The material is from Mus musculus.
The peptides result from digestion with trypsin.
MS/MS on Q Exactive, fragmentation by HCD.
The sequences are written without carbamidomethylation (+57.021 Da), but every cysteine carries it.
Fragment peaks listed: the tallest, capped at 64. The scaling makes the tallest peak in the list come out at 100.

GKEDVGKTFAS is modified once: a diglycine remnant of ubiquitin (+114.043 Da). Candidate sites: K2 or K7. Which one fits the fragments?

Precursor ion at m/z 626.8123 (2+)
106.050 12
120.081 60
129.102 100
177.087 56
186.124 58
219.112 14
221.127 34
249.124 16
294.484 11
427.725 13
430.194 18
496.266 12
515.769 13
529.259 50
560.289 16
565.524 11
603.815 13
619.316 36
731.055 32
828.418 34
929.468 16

b2 at 186.124, b4 at 430.194 and b5 at 529.259 can be explained by K7 but not by K2. The peptide is GKEDVGK(+114.04)TFAS; the site is K7.

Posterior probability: 99%
Explained peaks: 106.050 (y1), 120.081 (imm. F), 177.087 (y2), 186.124 (b2), 219.112 (internal-FA), 221.127 (internal-TF-CO), 249.124 (internal-TF), 430.194 (b4), 529.259 (b5), 828.418 (b7), 929.468 (b8)